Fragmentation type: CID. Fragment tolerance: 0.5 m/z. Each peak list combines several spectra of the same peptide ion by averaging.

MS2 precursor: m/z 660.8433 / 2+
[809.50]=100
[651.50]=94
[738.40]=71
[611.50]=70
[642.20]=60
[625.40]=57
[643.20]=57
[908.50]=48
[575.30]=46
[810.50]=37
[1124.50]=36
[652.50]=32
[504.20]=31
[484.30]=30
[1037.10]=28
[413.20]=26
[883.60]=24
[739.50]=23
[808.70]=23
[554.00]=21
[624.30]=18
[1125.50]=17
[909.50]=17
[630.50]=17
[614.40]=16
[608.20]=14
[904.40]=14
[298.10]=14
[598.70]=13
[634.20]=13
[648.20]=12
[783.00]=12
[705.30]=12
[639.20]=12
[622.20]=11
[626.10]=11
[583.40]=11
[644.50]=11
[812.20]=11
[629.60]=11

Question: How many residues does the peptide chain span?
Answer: Peptide length = 12 residues.

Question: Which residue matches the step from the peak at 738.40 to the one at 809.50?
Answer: A gap of 71.10 fits alanine (A), residue mass 71.04.

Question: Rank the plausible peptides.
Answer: VPSEVAYAETVR (confidence 0.99)

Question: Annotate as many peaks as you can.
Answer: 413.20 = b4, 484.30 = a5, 504.20 = y4, 575.30 = y5, 583.40 = b6, 611.50 = y11 2+, 651.50 = precursor-H2O 2+, 738.40 = y6, 739.50 = y6 isotope, 809.50 = y7, 810.50 = y7 isotope, 908.50 = y8, 909.50 = y8 isotope, 1124.50 = y10, 1125.50 = y10 isotope